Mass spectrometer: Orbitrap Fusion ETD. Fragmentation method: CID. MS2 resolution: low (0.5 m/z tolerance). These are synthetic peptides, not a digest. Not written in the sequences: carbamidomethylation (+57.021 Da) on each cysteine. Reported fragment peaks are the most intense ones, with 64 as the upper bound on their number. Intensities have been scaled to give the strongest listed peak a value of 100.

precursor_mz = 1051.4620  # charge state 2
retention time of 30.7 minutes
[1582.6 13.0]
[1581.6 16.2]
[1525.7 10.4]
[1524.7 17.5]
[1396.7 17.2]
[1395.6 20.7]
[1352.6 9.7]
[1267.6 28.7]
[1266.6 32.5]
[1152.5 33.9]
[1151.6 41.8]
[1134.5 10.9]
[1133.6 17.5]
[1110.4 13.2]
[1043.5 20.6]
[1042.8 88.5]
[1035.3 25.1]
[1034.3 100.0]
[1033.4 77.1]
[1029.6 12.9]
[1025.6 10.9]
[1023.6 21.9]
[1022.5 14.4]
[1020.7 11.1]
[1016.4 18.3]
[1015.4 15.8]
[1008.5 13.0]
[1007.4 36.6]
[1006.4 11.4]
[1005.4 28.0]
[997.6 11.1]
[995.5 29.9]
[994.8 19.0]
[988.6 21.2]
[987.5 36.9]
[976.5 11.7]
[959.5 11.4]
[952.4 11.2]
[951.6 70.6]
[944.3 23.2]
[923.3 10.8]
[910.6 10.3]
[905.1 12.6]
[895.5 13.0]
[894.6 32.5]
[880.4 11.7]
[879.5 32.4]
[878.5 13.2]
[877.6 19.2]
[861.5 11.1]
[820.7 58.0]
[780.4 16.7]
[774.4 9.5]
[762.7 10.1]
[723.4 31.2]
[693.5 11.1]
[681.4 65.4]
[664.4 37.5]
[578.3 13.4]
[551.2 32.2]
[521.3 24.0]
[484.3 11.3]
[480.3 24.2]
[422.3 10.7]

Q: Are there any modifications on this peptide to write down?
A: No modification to report.

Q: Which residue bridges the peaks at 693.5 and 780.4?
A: The gap amounts to 86.9; the matching residue is serine (S) at residue mass 87.0.

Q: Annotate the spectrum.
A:
y3 422.3
y4 521.3
y6 693.5
y7 780.4
y8 894.6
y9 1022.5
y10 1151.6
y11 1266.6
y12 1395.6
y13 1524.7
y14^2+ 820.7
y16^2+ 951.6
b5 578.3
b14 1581.6
y10-H2O 1133.6
a8 923.3
p-H2O^2+ 1042.8
y8 isotope 895.5
y10-H2O isotope 1134.5
y10 isotope 1152.5
y11 isotope 1267.6
y12 isotope 1396.7
y13 isotope 1525.7
b14 isotope 1582.6

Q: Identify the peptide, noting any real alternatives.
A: ISFDDEEDEQNSGDVFKK
Probability correct: 0.99

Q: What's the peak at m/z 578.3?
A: m/z 578.3 represents b5, namely the first 5 residues (ISFDD), charge 1+.

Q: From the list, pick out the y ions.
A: y3, y4, y6, y7, y8, y9, y10, y11, y12, y13, y14 and y16.

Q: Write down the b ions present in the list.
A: b5 and b14.